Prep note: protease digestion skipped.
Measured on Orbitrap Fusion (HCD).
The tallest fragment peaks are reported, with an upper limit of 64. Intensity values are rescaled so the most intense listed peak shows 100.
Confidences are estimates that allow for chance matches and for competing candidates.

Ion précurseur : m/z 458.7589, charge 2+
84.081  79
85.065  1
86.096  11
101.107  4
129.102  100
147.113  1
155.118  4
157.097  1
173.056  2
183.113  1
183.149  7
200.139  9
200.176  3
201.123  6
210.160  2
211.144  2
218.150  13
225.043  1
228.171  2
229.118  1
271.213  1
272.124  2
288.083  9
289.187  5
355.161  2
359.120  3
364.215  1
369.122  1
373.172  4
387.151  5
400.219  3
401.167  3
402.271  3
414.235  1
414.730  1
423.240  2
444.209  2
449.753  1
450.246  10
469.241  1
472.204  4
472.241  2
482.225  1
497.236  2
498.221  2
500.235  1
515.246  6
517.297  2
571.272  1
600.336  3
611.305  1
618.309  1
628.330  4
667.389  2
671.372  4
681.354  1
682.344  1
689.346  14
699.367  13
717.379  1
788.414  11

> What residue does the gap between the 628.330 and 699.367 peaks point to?
Difference 71.037, in line with alanine (A) (residue mass 71.037).

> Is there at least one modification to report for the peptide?
No reportable modification.

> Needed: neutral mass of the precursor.
Evaluating 2 × (m/z − 1.00728) gives 915.503 Da.

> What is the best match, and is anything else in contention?
KVGDDIAKA
Confidence: confident

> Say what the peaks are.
{"K-NH3 immonium": 84.081, "L/I immonium": 86.096, "a1": 101.107, "y2-H2O": 200.139, "a2": 200.176, "y2-NH3": 201.123, "b2-H2O": 210.160, "b2-NH3": 211.144, "y2": 218.150, "b2": 228.171, "VGD internal": 272.124, "GDD internal": 288.083, "y3": 289.187, "VGDD internal": 387.151, "b4": 400.219, "GDDI internal": 401.167, "y4": 402.271, "b8++": 414.235, "prec-H2O++": 449.753, "prec-NH3++": 450.246, "b5-H2O": 497.236, "b5-NH3": 498.221, "b5": 515.246, "y5": 517.297, "a6": 600.336, "b6-NH3": 611.305, "b6": 628.330, "a7": 671.372, "b7-H2O": 681.354, "b7-NH3": 682.344, "y7": 689.346, "b7": 699.367, "y8": 788.414}

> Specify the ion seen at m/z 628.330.
Ion b6 is the peak at m/z 628.330: the first 6 residues (KVGDDI), charge 1+.

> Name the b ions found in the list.
b2, b4, b5, b6, b7 and b8.